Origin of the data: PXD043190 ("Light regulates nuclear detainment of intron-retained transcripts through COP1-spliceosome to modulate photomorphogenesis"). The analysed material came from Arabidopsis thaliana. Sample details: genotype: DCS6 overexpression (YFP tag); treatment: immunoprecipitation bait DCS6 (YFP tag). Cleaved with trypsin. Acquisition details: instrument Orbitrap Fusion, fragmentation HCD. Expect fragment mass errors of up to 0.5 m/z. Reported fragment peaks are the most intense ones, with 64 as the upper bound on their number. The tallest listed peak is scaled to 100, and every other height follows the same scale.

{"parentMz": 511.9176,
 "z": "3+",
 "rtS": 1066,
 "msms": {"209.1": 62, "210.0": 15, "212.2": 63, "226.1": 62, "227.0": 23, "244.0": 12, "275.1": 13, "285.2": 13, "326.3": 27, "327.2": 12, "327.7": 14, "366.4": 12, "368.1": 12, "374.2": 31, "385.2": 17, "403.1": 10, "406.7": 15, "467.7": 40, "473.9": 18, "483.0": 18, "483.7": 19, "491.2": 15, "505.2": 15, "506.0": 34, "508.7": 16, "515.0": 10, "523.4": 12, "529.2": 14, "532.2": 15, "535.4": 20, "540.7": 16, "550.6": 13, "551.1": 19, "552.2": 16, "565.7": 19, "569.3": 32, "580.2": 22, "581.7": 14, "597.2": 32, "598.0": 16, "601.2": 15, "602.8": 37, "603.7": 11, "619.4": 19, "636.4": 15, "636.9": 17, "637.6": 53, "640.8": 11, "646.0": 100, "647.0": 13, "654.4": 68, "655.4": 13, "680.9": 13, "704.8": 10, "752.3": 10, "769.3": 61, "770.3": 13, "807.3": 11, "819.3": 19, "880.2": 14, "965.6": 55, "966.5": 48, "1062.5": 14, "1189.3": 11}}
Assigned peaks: 275.1 is y3, 403.1 is y4, 654.4 is y6, 327.7 is y6^2, 769.3 is y7, 965.6 is y9, 483.7 is y9^2, 540.7 is y10^2, 597.2 is y11^2, 646.0 is y12^2, 244.0 is b2, 569.3 is b5, 285.2 is b5^2, 636.4 is y6-18, 226.1 is b2-18, 374.2 is b7-18^2, 385.2 is y7^2 or y4-18, 506.0 is precursor-18^3, 655.4 is y6 isotope, 770.3 is y7 isotope
Top candidate: DKPNNPVDHNQGAK (0.99)
Mods: none | Precursor error: -1.4 ppm | Explained intensity: 42% | Bonds covered: 8 of 13 | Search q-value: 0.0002 | Order not shown by the fragments: D1-K2, P6-V7, H9-N10, G12-K14